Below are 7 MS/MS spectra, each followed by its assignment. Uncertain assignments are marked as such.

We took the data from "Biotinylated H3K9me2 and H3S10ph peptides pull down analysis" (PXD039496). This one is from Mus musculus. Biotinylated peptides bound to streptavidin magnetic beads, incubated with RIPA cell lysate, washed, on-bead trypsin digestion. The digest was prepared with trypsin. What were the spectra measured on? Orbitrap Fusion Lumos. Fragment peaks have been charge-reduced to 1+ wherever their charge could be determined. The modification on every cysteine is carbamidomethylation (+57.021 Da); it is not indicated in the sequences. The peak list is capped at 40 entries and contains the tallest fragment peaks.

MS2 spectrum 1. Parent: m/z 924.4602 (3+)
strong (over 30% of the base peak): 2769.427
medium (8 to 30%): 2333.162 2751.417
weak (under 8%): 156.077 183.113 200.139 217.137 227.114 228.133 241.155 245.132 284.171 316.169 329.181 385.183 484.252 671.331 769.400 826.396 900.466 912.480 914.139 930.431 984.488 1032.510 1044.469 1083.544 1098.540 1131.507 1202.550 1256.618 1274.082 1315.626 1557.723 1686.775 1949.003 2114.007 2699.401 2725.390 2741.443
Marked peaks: y2 = 284.171, y5 = 671.331, y7 = 930.431, y8 = 1044.469, y9 = 1131.507, y10 = 1202.550, y11 = 1315.626, y14 = 1557.723, y15 = 1686.775, y19 = 2114.007, b2 = 245.132, b3 = 316.169, a2 = 217.137, LNT internal = 329.181
Likeliest peptide: MLATQLNTLVEGGQLASNCVCQVHK [almost certain]
PTMs: only the fixed ones | Molecular formula: C115H195N35O38S3 | Termini: one end was not made by the enzyme

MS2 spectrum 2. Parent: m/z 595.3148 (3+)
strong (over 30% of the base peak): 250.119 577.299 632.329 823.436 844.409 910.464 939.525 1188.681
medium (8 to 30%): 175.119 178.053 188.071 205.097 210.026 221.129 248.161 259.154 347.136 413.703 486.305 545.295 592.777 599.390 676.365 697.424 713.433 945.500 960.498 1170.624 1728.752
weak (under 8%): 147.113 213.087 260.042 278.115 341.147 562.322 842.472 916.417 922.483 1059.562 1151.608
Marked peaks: y1 = 175.119, y4 = 486.305, y5 = 599.390, y6 = 713.433, y7 = 842.472, y8 = 939.525, y10 = 1151.608, b5 = 545.295, b6 = 632.329, b8 = 844.409, b11^2 = 592.777, b8-18^2 = 413.703, PEN internal = 341.147
Likeliest peptide: RPGPHSPDPENLLTPR with an M+1 precursor [almost certain]
PTMs: none | Molecular formula: C77H123N25O24

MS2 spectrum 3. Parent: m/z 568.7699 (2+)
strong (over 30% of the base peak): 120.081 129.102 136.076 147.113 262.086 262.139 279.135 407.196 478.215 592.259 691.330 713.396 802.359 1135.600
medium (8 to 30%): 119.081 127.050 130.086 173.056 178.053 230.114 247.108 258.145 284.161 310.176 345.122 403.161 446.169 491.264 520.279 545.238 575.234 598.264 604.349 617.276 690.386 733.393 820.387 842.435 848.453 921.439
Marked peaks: y1 = 147.113, y3 = 407.196, y4 = 520.279, y6 = 690.386, y8 = 848.453, b2 = 173.056, y1-18 = 129.102, y1-17 = 130.086, y2-18 = 258.145
Likeliest peptide: GDDGTGLLMEK with an M+1 precursor [almost certain]
PTMs: none | Molecular formula: C46H78N12O19S

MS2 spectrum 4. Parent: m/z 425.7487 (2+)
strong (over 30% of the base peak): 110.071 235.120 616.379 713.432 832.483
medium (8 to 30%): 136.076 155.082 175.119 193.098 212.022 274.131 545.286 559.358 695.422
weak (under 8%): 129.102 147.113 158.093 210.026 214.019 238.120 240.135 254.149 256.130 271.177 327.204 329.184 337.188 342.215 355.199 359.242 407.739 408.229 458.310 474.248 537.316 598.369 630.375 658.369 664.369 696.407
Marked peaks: y1 = 175.119, y3 = 359.242, y4 = 458.310, y5 = 559.358, y6 = 616.379, y7 = 713.432, b2 = 235.120, y1-17 = 158.093, y2-17 = 271.177, y3-17 = 342.215, y6-18 = 598.369, y7-18 = 695.422, y7-17 = 696.407, b3-18 = 274.131, b5-18 = 474.248, b6-18 = 545.286, b7-18 = 658.369, PG internal = 155.082, PGT-18 internal = 238.120, PGT internal = 256.130, GTVA internal = 329.184, PGTV internal = 355.199, imm. H = 110.071
Likeliest peptide: HPGTVALR [almost certain]
PTMs: none | Molecular formula: C37H63N13O10 | Termini: one end was not made by the enzyme

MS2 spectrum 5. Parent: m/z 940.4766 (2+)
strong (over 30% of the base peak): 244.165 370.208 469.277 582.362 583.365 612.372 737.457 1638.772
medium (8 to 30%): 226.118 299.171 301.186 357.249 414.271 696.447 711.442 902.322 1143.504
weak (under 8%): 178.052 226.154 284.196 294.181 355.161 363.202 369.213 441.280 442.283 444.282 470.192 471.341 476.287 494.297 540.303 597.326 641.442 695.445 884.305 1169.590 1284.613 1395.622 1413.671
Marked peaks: y2 = 244.165, y3 = 357.249, y4 = 444.282, y7 = 737.457, y11 = 1169.590, y12 = 1284.613, y13 = 1413.671, y15 = 1638.772, b10 = 1143.504, y2-18 = 226.154, PPV internal = 294.181, PQE internal = 355.161, PQEN(+0.98) internal = 470.192, PPVSL internal = 494.297
Likeliest peptide: LKPQEN(+0.98)GMEDPPVSLPK [highly likely]
PTMs: deamidation on N6 | Molecular formula: C82H134N20O28S

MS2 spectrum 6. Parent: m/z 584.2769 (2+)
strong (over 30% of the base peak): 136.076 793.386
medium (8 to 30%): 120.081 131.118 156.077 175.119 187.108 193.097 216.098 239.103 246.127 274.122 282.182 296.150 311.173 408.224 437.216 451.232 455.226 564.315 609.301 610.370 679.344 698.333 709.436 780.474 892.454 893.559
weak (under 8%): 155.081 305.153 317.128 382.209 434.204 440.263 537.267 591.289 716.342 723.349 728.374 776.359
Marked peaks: y2 = 239.103, b2 = 187.108, b8 = 716.342, b3-18 = 282.182, b8-18 = 698.333, CGV internal = 317.128, imm. Y = 136.076
Likeliest peptide: VSLAGACGVGGYG [more likely than not]

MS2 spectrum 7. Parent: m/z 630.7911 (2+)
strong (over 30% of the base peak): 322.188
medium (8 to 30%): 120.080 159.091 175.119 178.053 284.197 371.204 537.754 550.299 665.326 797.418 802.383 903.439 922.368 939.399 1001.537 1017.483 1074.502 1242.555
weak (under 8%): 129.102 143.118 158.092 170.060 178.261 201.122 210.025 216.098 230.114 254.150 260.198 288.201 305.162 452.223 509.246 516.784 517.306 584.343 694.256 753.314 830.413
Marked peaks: y1 = 175.119, y2 = 322.188, y4 = 550.299, y5 = 665.326, y6 = 802.383, y7 = 903.439, y7^2 = 452.223, y8 = 1017.483, y8^2 = 509.246, y9 = 1074.502, y9^2 = 537.754, b8 = 939.399, y1-17 = 158.092, y2-17 = 305.162, b6-17 = 694.256, b8-17 = 922.368, NT internal = 216.098, imm. F = 120.080, imm. W = 159.091
Likeliest peptide: WGNTHDLDFR [almost certain]
PTMs: none | Molecular formula: C56H77N17O17 | Termini: one end was not made by the enzyme